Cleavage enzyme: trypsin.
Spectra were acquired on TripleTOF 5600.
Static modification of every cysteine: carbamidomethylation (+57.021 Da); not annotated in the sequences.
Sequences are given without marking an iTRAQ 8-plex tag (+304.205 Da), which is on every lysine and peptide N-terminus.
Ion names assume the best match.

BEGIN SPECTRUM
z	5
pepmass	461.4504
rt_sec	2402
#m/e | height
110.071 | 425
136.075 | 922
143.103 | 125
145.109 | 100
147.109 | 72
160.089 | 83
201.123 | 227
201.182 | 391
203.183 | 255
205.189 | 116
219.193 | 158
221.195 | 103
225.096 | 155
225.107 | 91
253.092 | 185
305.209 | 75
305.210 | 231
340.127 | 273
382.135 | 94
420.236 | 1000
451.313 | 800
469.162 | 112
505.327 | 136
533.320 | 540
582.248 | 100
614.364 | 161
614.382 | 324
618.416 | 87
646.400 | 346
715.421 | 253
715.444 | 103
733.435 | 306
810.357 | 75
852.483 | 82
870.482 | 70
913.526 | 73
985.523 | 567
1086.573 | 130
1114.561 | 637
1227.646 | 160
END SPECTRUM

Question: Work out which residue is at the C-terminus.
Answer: Lysine, K.

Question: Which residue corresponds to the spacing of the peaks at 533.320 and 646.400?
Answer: Measured gap 113.080 versus residue mass 113.084: a match to leucine or isoleucine (L/I).

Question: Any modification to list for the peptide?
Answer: The answer is no.

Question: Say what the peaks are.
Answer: 110.071 = Imm-H, 136.075 = Imm-Y, 201.123 = int(IS), 225.096 = int(SH), 253.092 = int(HD), 305.210 = whole tag, 382.135 = int(HDE), 420.236 = b1, 451.313 = y1, 469.162 = int(SHDE), 505.327 = a2, 533.320 = b2, 614.382 = y2, 618.416 = a3, 646.400 = b3, 715.421 = b4-H2O, 733.435 = b4, 852.483 = b5-H2O, 870.482 = b5, 985.523 = b6, 1086.573 = a7, 1114.561 = b7, 1227.646 = b8

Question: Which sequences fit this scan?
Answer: DLISHDELFSDIYK [0.99]